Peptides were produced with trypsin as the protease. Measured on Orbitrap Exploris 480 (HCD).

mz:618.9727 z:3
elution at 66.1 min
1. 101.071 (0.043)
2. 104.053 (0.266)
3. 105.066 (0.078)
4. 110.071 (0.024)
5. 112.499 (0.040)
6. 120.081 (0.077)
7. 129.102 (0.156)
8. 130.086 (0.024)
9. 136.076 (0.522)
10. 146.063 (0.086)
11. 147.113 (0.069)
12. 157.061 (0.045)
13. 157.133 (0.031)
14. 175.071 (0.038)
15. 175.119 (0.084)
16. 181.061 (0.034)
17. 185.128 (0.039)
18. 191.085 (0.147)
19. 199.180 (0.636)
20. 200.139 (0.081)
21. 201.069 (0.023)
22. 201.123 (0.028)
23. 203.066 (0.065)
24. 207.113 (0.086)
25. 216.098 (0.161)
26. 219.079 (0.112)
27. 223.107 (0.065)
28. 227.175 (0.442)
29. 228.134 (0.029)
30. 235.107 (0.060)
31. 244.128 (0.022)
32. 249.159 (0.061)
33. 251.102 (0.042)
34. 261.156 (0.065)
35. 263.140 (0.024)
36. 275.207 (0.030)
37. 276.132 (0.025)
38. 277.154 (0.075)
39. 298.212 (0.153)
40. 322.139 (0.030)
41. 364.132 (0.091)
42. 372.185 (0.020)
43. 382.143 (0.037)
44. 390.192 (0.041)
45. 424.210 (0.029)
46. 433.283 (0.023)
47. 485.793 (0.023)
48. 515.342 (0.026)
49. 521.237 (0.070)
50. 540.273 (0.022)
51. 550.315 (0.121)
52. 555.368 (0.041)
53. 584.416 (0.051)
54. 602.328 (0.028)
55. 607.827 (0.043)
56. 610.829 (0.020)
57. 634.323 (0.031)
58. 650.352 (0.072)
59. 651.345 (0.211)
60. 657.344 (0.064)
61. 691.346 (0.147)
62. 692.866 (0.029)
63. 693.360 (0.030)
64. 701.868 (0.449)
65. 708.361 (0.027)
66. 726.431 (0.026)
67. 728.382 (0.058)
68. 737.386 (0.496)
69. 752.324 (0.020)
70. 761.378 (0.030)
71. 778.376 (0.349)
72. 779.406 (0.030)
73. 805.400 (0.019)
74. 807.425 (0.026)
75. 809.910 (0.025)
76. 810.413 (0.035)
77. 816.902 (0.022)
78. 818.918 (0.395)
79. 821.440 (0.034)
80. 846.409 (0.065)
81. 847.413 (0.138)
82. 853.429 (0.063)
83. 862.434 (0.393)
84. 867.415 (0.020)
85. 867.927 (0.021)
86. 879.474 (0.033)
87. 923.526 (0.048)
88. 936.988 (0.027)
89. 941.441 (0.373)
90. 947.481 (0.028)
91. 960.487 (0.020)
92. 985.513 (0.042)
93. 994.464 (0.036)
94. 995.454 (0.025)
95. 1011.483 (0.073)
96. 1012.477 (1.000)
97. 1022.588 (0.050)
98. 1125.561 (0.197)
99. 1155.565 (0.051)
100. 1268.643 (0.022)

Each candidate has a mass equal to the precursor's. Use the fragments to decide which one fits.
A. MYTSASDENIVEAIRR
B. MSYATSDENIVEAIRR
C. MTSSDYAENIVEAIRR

B

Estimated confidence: 99%
Annotation: 175.119 y1, 515.342 y4, 485.793 y8^2, 550.315 y9^2, 607.827 y10^2, 651.345 y11^2, 701.868 y12^2, 737.386 y13^2, 818.918 y14^2, 862.434 y15^2, 219.079 b2, 382.143 b3, 726.431 y6-NH3, 692.866 y12-H2O^2, 693.360 y12-NH3^2, 728.382 y13-H2O^2, 809.910 y14-H2O^2, 853.429 y15-H2O^2, 201.069 b2-H2O, 364.132 b3-H2O, 191.085 a2, 322.139 int SYA, 104.053 immonium M, 136.076 immonium Y, 810.413 y14-H2O^2 iso1
Probably mixed in: ILAYSGLMENK [z=2] - 147.113 y1, 227.175 b2, 261.156 y2, 298.212 b3, 521.237 y4, 634.323 y5, 691.346 y6, 778.376 y7, 941.441 y8, 1012.477 y9, 1125.561 y10